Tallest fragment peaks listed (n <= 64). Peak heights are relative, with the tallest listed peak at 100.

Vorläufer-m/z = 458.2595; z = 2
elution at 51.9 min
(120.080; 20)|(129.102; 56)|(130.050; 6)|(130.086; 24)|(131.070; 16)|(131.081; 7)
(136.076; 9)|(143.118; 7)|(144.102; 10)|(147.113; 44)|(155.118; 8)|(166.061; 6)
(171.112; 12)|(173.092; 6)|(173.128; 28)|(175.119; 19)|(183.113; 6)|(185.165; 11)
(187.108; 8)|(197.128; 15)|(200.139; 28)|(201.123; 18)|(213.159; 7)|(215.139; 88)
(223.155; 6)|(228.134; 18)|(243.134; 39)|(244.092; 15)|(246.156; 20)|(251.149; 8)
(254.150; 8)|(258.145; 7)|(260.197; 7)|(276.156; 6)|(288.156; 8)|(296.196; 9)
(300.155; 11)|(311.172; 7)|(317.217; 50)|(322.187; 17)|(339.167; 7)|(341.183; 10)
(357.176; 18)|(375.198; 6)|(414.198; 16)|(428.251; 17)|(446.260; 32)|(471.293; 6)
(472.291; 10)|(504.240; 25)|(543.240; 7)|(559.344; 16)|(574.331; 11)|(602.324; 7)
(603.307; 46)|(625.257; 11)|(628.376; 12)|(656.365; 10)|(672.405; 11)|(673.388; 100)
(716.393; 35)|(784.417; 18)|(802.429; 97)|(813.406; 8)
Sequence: IENIEGLK
Probability correct: 99%
Lower-ranked matches: -
Modifications: none | Theoretical neutral mass: 914.5073 Da | Intensity explained: 59% | Measured neutral mass: 914.504 Da
Marked peaks: y6+ 673.388 | y7+ 802.429 | a2+ 215.139 | y1-H2O+ 129.102 | y3+ 317.217 | y1+ 147.113 | b2+ 243.134 | y4+ 446.260 | internal NI-CO 200.139 | y1-NH3+ 130.086 | b3+ 357.176 | y7-H2O+ 784.417 | internal NI 228.134 | y4-H2O+ 428.251 | internal NIEG 414.198 | y5+ 559.344 | internal EN 244.092 | internal GL 171.112 | internal IEG 300.155 | y6-NH3+ 656.365 | y2+ 260.197 | b3-H2O+ 339.167 | internal GL-CO 143.118
Probably mixed in: LSIVEEAR, 2+, precursor 458.76. Ions: y1+ 175.119 | b2+ 201.123 | y2+ 246.156 | y3+ 375.198 | y4+ 504.240 | y5+ 603.307 | y6+ 716.393

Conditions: This sample is of Marchantia polymorpha origin. Proteins were digested with trypsin. These are HCD spectra acquired on Orbitrap Exploris 480.